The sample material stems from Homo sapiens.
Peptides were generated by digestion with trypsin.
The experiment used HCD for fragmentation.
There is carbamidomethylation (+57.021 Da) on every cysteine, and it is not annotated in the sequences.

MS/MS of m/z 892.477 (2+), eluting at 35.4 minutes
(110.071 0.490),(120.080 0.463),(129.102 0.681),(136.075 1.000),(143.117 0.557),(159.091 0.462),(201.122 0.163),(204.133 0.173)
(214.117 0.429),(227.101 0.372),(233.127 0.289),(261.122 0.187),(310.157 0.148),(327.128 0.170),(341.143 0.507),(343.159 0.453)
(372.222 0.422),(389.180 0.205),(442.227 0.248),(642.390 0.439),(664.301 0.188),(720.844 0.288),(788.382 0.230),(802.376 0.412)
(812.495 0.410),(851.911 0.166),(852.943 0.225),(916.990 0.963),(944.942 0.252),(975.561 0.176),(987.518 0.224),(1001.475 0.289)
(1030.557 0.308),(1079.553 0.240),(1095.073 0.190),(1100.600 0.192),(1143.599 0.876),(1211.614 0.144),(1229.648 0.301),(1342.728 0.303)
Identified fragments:
y2 +GK 204.133
y4 +PA 372.222
y7 +EWT 788.382
y9 +AK 987.518
y10 +L 1100.600
y11 +E 1229.648
y12 +I 1342.728
b2 +NV 214.117
b3 +E 343.159
b4 +V 442.227
y1-H2O 129.102
imm(W) 159.091
Ranking:
1. NVEVIELAKEWTPAGK (confidence 0.99)
Chemical formula: C81H130N20O25
Monoisotopic mass: 1782.9516 Da
Backbone bonds with an ion: 9 of 15
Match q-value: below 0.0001
Protein's organism: Homo sapiens
Observed mass: 1782.939 Da
Order not shown by the fragments: N1-V2, A8-K9, E10-T12, P13-A14, G15-K16